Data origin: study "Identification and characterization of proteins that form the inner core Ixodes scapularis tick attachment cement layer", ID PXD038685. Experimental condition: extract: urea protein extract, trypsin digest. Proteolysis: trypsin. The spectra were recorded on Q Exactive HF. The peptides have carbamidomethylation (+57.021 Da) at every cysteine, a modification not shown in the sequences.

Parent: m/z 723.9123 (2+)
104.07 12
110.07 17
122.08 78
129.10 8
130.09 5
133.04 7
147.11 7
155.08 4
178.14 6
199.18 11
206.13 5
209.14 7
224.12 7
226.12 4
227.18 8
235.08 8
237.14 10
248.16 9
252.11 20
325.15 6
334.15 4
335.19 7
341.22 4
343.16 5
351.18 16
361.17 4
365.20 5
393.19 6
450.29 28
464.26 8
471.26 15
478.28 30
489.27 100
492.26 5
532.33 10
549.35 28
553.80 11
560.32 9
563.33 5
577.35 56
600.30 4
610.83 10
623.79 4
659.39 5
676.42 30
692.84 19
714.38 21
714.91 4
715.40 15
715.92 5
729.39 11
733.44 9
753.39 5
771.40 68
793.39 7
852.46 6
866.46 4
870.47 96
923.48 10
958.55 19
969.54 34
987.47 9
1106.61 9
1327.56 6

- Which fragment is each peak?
  y1 at 147.11, y2 at 248.16, y3 at 335.19, y5 at 489.27, y7 at 714.38, y8 at 771.40, y9 at 870.47, y10 at 969.54, y11 at 1106.61, y11++ at 553.80, y12++ at 610.83, b2 at 227.18, b3 at 341.22, b4 at 478.28, b5 at 577.35, b6 at 676.42, b7 at 733.44, b9 at 958.55, y1-H2O at 129.10, y1-NH3 at 130.09, y5-H2O at 471.26, y6-NH3 at 600.30, y8-H2O at 753.39, y9-H2O at 852.46, b5-NH3 at 560.32, b6-NH3 at 659.39, a2 at 199.18, a4 at 450.29, a5 at 549.35, precursor-H2O++ at 714.91, precursor-NH3++ at 715.40, internal GP at 155.08, internal HV-CO at 209.14, internal NH-CO at 224.12, internal PQ at 226.12, internal HV at 237.14, internal NH at 252.11, internal PGST at 343.16, internal NHV at 351.18, internal LNH at 365.20, internal LNHV at 464.26, Imm-H at 110.07

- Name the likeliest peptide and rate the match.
  LLNHVVGPQPGSTK
Match confidence: 99%

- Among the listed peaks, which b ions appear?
  b2, b3, b4, b5, b6, b7 and b9.